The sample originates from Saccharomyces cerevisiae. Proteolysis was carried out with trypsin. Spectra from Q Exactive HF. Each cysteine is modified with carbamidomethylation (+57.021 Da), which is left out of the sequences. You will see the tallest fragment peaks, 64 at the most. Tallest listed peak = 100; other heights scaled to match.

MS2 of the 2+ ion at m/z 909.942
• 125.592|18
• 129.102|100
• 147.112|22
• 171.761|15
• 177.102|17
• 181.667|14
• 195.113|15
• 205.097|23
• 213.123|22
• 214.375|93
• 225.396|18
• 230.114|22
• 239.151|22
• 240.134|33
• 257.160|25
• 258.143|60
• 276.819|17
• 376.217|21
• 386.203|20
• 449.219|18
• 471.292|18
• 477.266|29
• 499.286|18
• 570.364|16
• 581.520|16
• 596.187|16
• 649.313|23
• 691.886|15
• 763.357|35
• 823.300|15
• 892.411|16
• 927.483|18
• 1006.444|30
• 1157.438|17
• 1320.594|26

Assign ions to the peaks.
129.102 (y(1)-H2O); 258.143 (y(2)-NH3); 763.357 (y(7)); 240.134 (b(2)-NH3); 1006.444 (y(9)); 477.266 (y(4)); 1320.594 (y(13)); 257.160 (b(2)); 649.313 (y(6)); 239.151 (b(2)-H2O); 147.112 (y(1)); 230.114 (TQ internal); 376.217 (y(3)); 386.203 (b(3)); 499.286 (b(4)); 471.292 (a(4)); 927.483 (b(9))

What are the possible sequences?
KQEIGSGINENGDTTQK, confident, 99%